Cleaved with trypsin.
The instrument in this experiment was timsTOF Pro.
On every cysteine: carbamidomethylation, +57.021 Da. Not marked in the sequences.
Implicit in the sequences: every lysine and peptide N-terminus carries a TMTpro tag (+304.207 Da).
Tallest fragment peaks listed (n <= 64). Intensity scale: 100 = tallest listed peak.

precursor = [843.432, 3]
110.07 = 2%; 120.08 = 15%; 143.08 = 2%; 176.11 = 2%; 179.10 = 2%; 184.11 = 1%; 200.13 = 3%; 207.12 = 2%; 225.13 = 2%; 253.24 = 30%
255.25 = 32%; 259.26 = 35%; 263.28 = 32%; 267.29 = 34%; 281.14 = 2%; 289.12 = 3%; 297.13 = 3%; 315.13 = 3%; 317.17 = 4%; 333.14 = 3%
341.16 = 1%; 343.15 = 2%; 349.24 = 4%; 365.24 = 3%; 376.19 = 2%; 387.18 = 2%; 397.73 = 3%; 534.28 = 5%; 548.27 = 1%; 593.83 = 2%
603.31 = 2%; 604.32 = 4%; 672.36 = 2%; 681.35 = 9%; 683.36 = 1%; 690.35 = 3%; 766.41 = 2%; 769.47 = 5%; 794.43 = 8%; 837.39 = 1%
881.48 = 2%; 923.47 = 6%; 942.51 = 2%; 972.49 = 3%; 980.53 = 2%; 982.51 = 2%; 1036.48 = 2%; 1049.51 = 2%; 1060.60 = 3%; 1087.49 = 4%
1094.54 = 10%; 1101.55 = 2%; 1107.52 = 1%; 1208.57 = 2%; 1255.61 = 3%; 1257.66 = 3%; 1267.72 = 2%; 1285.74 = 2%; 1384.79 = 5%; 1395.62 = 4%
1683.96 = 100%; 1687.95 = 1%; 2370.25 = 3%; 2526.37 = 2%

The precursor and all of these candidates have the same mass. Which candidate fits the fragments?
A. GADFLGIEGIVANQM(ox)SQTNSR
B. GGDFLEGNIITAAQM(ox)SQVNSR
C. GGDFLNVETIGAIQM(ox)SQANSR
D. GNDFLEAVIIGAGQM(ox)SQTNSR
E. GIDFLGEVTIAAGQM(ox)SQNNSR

The peptide is GGDFLEGNIITAAQM(ox)SQVNSR (B).

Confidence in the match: 0.99
Annotated peaks:
376.19,y3
603.31,y5
690.35,y6
837.39,y7
1036.48,y9
1107.52,y10
1208.57,y11
534.28,b3
681.35,b4
794.43,b5
923.47,b6
1094.54,b8
120.08,imm F